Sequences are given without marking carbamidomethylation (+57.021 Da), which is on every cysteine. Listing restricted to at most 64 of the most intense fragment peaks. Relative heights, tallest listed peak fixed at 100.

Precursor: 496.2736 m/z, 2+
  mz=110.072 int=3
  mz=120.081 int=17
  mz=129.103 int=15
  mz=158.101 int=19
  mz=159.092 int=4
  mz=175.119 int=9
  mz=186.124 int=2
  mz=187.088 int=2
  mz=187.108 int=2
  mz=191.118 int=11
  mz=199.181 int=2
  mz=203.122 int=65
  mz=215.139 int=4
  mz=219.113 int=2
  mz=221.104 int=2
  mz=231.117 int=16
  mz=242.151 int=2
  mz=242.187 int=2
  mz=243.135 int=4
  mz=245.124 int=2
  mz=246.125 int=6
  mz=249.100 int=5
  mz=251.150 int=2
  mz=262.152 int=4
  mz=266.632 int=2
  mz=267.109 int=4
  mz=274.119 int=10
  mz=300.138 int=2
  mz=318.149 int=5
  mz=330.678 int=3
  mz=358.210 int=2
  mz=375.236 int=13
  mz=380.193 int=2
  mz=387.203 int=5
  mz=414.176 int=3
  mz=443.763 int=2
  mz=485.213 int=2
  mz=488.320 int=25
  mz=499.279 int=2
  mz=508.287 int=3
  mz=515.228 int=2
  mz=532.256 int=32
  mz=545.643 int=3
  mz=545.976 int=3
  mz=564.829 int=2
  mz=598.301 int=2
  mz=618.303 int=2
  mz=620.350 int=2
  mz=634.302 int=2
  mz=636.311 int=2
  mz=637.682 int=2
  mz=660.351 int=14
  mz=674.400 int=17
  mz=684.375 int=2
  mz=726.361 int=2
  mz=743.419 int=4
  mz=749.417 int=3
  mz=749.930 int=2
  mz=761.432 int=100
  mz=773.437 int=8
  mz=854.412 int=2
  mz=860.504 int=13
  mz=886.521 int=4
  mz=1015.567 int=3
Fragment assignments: y1 = 175.12, y2 = 262.15, y3 = 375.24, y4 = 488.32, y5 = 674.40, y6 = 761.43, y7 = 860.50, b2 = 231.12, b3 = 318.15, y2-NH3 = 245.12, y3-NH3 = 358.21, y6-H2O = 743.42, b3-H2O = 300.14, a2 = 203.12, int VS = 187.11, int SW-CO = 246.13, int SW = 274.12, int SWI = 387.20, immonium W = 159.09
Putative peptide: MVSWIISR (confident, 99%)
Mods: none
Chemical formula: C45H74N12O11S
Theoretical neutral mass: 990.5321 Da
Precursor error: +0.6 ppm
Explained intensity: 60%
Bonds covered: 7 of 7
Observed mass: 990.533 Da

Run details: Species sampled: Homo sapiens. Proteins were subjected to digestion with trypsin. The experiment used HCD for fragmentation.